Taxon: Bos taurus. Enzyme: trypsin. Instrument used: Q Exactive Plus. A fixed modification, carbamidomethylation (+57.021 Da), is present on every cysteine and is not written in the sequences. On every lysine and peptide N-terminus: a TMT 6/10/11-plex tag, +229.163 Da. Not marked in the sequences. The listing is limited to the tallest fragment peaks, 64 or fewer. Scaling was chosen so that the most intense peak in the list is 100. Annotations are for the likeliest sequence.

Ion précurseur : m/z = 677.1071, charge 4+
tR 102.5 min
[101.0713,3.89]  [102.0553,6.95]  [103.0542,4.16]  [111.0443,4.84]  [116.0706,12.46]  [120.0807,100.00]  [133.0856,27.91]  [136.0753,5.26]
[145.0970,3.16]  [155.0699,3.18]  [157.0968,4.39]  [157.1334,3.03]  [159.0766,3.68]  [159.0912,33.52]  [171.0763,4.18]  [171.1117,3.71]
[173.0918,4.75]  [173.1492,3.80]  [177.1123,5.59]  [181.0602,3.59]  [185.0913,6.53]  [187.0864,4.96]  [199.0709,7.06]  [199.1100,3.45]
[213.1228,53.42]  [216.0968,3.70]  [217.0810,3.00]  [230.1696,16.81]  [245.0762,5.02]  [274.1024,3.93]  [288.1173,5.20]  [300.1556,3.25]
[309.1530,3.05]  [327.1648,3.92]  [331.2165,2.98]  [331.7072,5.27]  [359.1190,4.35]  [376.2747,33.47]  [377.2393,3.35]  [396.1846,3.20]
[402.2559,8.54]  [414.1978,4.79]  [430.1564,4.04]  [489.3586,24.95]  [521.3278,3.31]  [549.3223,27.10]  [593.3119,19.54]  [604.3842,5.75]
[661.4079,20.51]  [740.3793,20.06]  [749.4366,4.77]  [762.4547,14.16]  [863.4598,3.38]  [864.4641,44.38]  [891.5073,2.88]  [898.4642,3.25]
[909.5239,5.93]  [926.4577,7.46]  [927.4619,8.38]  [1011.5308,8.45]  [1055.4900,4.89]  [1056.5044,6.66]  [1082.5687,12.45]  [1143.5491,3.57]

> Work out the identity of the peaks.
120.0807 → imm. F
864.4641 → b6
376.2747 → y1
549.3223 → b3
489.3586 → y2
661.4079 → y4
230.1696 → tag ion
762.4547 → y5
1082.5687 → b8
402.2559 → b2
1011.5308 → b7
102.0553 → imm. E
909.5239 → y6
604.3842 → y3
288.1173 → internal-TAD
245.0762 → internal-DE
749.4366 → b5
173.0918 → internal-TA
359.1190 → internal-DEN
430.1564 → internal-ADEN
274.1024 → internal-TGD
159.0766 → internal-TG
521.3278 → a3
145.0970 → internal-TA-CO
217.0810 → internal-DE-CO
331.2165 → b1
891.5073 → y6-H2O

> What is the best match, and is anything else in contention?
TAFISDFAITADENAFTGDIK [99%]
Probable co-eluting peptide: FTDFWESATSPTQSPP (3+), giving y1 116.0706, y2 213.1228, y3 300.1556, b3 593.3119, b4 740.3793, b5 926.4577